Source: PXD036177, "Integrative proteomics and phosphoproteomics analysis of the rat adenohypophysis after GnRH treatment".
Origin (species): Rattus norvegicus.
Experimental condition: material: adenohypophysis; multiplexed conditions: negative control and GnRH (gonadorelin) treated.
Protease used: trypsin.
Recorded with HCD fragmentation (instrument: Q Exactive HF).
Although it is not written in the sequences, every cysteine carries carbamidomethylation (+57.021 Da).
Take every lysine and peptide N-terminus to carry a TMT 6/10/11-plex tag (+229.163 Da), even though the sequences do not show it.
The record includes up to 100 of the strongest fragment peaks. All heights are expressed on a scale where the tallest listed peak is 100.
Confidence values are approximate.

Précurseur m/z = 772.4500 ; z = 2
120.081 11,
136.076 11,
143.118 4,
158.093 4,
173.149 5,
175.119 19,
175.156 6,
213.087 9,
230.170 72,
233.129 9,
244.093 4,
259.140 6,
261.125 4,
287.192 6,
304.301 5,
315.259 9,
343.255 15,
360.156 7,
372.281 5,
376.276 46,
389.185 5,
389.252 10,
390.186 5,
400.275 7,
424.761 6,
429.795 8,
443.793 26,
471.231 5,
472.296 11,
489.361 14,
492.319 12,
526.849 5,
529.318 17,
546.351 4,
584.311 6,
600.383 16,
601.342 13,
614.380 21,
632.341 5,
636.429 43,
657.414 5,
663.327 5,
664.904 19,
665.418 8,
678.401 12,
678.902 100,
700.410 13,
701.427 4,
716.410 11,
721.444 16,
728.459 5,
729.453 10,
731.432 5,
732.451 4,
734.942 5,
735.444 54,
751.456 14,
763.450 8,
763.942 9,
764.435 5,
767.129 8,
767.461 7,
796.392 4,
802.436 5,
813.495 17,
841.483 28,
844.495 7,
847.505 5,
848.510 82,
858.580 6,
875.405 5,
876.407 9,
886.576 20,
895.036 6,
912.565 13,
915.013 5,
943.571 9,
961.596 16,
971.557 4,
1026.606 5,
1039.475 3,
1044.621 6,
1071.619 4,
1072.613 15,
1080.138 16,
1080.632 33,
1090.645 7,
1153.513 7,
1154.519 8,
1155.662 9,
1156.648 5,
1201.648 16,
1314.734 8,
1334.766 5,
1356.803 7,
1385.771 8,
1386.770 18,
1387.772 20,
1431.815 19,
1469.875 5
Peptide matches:
- LEEVLVNELTR	confident
Formula: C65[13C]4H119N16[15N]O22
Theoretical neutral mass: 1542.8820 Da
Precursor error: +2.2 ppm
Explained intensity: 22%
Cleavages seen: 9 of 10
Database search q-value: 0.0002
Order not fixed by the main ion series: L9-T10
Labelled peaks:
y1	175.119
y3	389.252
y5	632.341
y7	844.495
y8	943.571
y9	1072.613
y10	1201.648
b1	343.255
b2	472.296
b3	601.342
b4	700.410
b5	813.495
b6	912.565
b7	1026.606
b8	1155.662
y1-NH3	158.093
y2-NH3	259.140
a1	315.259
precursor-H2O^2	763.450
precursor-NH3^2	763.942
cleaved tag	230.170
Likely interfering peptide: GIEKPPFELPDFIK (3+, m/z 773.13): y1 376.276, b2 400.275, y2 489.361, b3 529.318, y3 636.429, y4 751.456, y5 848.510, b4 886.576, y6 961.596, y7 1090.645, y9 1334.766, b8 1356.803, y10 1431.815, b9 1469.875